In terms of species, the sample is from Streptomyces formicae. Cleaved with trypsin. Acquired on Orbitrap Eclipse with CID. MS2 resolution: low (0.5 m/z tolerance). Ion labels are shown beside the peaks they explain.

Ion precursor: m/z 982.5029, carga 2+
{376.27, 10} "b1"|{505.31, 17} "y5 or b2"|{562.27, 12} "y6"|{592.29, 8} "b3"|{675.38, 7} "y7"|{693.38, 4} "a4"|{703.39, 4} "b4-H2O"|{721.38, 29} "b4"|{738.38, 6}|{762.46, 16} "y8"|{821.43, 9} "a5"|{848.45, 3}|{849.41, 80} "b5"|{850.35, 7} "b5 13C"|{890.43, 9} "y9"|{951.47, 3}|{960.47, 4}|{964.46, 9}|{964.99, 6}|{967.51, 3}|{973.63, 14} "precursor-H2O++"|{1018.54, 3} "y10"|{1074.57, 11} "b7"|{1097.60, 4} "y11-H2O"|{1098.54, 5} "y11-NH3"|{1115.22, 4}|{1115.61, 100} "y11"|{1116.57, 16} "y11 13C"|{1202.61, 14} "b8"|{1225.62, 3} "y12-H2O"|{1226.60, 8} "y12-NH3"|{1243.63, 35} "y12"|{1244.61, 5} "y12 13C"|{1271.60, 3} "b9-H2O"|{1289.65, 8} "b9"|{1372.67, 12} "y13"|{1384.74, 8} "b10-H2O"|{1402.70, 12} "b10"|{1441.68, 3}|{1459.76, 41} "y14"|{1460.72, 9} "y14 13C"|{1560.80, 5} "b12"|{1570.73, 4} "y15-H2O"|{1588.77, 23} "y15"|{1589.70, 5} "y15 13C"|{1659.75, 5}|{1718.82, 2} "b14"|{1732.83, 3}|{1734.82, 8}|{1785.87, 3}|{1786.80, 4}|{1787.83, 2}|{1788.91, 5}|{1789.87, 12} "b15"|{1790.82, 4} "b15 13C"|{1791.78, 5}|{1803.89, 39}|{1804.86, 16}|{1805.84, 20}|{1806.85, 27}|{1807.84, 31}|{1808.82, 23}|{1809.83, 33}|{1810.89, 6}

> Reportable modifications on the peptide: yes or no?
Yes, report a TMTpro tag on the N-terminus.

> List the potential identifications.
* [TMTpro]-AESEQPQQSLGTSAAR	99%